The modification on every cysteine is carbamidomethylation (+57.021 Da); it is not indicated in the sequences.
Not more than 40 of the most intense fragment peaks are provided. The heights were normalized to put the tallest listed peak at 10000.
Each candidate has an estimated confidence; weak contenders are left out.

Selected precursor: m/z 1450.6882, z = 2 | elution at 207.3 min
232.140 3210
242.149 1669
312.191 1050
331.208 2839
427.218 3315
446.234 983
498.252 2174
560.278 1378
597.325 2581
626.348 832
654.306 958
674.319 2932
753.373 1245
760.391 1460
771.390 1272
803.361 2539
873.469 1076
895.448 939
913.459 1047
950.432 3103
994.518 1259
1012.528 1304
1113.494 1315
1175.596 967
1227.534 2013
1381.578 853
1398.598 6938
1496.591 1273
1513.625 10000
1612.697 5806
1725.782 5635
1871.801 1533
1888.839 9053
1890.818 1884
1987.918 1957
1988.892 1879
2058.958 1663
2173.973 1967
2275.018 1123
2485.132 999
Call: LQSSPLTDAVYLVDGNNYFENNDVGR
Confidence: confident, 99%
Also possible: nothing close
Modifications: none; Monoisotopic mass: 2899.3624 Da; Error: -0.2 ppm; Matched intensity: 89%; Bonds covered: 19 of 25; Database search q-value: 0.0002; Residues the ladder does not order: L1-Q2, S3-L6, G15-N16, G25-R26
Explained peaks: y13+ 1513.63, y16+ 1888.84, y12+ 1398.60, y14+ 1612.70, y15+ 1725.78, int PLTD 427.22, y2+ 232.14, y8+ 950.43, y6+ 674.32, y3+ 331.21, int PLTDAV 597.33, y7+ 803.36, int PLTDA 498.25, y10+ 1227.53, y19+ 2173.97, y17+ 1987.92, b2+ 242.15, y18+ 2058.96, y16-NH3+ 1871.80, y5+ 560.28, y9+ 1113.49, b10+ 1012.53, y13-NH3+ 1496.59, b10-H2O+ 994.52, y20+ 2275.02, int PLT 312.19, b9+ 913.46, y4+ 446.23, b11+ 1175.60, b9-H2O+ 895.45, y12-NH3+ 1381.58, b6+ 626.35

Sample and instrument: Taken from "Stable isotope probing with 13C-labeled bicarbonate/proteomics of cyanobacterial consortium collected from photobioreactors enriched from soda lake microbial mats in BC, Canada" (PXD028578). The origin of the sample is Phormidium sp. OSCR. Sample conditions: material: cell pellet; treatment: 13C-bicarbonate (2% 13C); setting: stirred photobioreactor, 16:8 h light:dark. Proteins were digested with trypsin. Run on Q Exactive, fragmented with HCD.